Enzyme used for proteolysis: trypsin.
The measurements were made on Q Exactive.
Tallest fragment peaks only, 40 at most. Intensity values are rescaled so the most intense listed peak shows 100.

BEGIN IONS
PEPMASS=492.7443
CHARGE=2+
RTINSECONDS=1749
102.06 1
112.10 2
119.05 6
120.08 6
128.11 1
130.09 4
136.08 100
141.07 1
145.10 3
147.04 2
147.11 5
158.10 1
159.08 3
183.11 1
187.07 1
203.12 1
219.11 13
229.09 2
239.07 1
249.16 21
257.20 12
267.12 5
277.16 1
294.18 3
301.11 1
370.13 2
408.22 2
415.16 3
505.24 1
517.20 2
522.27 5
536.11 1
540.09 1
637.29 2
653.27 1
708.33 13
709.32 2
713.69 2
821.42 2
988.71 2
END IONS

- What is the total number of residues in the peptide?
  The peptide is 8 residues long.

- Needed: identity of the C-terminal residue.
  Lysine, K.

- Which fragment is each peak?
  y1 (147.11) | y2 (294.18) | y3 (408.22) | y4 (522.27) | y5 (637.29) | y6 (708.33) | y7 (821.42) | b2 (277.16) | y1-NH3 (130.09) | y4-NH3 (505.24) | a2 (249.16) | internal AD-CO (159.08) | internal AD (187.07) | internal NN (229.09) | internal ADN (301.11) | internal ADNN (415.16) | immonium F (120.08) | immonium Y (136.08)

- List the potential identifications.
  YLADNNFK - 0.99

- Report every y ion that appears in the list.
  y1, y2, y3, y4, y5, y6 and y7.

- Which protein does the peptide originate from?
  Coenzyme F420:L-glutamate ligase-like domain-containing protein (HMPREF9195_01228, A0AA87TF00, Treponema medium), residues 320 to 327; it is shared, with other genes numbering 1.